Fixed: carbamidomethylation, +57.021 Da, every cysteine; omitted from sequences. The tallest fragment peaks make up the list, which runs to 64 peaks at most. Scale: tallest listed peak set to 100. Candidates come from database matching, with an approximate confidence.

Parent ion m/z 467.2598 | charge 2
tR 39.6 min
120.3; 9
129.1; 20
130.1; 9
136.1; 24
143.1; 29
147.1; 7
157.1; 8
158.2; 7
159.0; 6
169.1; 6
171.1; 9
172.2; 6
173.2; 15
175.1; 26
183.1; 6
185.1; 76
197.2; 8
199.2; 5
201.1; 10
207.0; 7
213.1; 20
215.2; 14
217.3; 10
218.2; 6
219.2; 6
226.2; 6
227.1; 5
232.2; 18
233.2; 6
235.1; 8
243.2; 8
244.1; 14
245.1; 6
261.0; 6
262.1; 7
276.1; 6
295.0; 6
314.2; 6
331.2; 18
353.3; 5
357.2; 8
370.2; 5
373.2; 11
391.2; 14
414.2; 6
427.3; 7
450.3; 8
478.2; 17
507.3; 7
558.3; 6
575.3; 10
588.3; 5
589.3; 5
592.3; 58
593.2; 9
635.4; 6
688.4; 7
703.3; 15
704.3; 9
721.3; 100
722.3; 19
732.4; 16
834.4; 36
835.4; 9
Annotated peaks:
- 157.1: y1-H2O
- 175.1: y1
- 185.1: a2
- 213.1: b2
- 215.2: y2-NH3
- 232.2: y2
- 331.2: y3
- 478.2: y4
- 575.3: a5 or y5-NH3
- 592.3: y5
- 593.2: y5 isotope
- 703.3: y6-H2O
- 721.3: y6
- 722.3: y6 isotope
- 834.4: y7
- 835.4: y7 isotope
Hits:
  VLENFVGR (high, 99%)
Mods: none; Theoretical neutral mass: 932.5080 Da; Mass error: -3.1 ppm; Cleavages seen: 7 of 7; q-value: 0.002; Observed mass: 932.505 Da

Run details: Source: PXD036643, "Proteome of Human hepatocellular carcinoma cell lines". The sample analysed here came from Homo sapiens. Conditions of this sample: run type: fraction series; strain: HCCLM3; material: cultured cells; health: hepatocellular carcinoma; medium: DMEM with 10% fetal bovine serum; extract: whole-cell lysate tryptic peptides, high-pH reversed-phase fractionated; fraction: 5. Protein cleavage by trypsin. For these measurements the instrument was Q Exactive HF and fragmentation was done by HCD. Low-resolution MS/MS; allow 0.5 m/z on fragment masses.